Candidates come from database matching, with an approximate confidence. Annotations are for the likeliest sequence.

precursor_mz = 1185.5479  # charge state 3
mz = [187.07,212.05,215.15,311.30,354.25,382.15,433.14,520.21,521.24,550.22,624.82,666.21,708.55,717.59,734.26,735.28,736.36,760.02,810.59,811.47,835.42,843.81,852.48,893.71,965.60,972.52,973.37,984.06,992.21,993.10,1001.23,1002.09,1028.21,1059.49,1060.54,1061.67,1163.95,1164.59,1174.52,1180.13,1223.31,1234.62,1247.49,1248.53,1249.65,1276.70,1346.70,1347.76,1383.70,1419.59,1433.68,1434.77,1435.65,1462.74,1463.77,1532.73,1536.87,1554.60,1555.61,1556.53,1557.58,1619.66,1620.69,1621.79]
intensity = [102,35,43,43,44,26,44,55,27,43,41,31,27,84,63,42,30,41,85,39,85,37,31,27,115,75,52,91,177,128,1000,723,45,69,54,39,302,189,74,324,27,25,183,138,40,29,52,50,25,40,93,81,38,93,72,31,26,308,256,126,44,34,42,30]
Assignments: 433.14 [y5], 520.21 [y6 +S], 734.26 [y8 +TI], 835.42 [y9 +T], 972.52 [y10 +H], 1059.49 [y11 +S], 1247.49 [y13 +ST], 1346.70 [y14 +V], 1433.68 [y15 +S], 717.59 [y15^2+], 1532.73 [y16 +V], 1619.66 [y17 +S], 810.59 [y17^2+], 965.60 [y20^2+ +PNV], 1001.23 [y21^2+ +A], 215.15 [b2 +TL], 1419.59 [b13], 1554.60 [b14 +C[Dioxidation]], 992.21 [y21-H2O^2+], 187.07 [a2], 973.37 [y10 iso1], 1060.54 [y11 iso1], 1347.76 [y14 iso1], 1434.77 [y15 iso1], 1555.61 [b14 iso1], 1620.69 [y17 iso1]
First choice: TLLEGEESRMSGEC[Dioxidation]APNVSVSVSTSHTTISGGGSR
ID confidence: long shot, 35%
Neutral mass: 3553.622 Da

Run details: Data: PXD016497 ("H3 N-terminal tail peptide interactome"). The sample was prepared from Xenopus laevis. Sample details: material: egg extract; extract: biotinylated H3.3 N-terminal tail peptide pull-down, streptavidin beads. For digestion, trypsin was used. Acquisition details: instrument Orbitrap Fusion, fragmentation HCD. Fragment m/z values are accurate only to about 0.5.